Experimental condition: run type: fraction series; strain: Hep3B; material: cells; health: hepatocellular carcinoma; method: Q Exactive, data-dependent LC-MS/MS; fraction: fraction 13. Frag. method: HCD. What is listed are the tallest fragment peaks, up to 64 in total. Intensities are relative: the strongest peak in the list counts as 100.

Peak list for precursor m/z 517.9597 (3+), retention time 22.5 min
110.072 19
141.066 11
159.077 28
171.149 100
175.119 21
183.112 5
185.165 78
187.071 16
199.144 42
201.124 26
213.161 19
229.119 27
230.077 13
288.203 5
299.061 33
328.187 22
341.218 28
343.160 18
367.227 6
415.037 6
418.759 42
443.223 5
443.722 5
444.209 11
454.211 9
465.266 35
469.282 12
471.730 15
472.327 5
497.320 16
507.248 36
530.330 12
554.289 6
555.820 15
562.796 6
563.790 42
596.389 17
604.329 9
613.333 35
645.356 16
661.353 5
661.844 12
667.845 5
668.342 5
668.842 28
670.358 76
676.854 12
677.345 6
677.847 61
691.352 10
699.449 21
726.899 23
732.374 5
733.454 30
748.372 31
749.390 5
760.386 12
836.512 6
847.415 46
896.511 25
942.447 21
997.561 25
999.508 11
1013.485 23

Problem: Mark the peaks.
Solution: immonium H (110.072), a2 (185.165), b2 (213.161), y3 (341.218), internal-IND (343.160), y6 2+ (367.227), internal-NDLT (444.209), y4 (497.320), y9 2+ (555.820), y5 (596.389), y10-H2O 2+ (604.329), y10 2+ (613.333), y11-H2O 2+ (661.353), y11-NH3 2+ (661.844), y11 2+ (670.358), y12 2+ (726.899), y6 (733.454), y7 (896.511), y8 (997.561)

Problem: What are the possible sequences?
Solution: VINDLTYHVRPPK
Conf.: firm

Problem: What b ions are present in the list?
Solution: b2.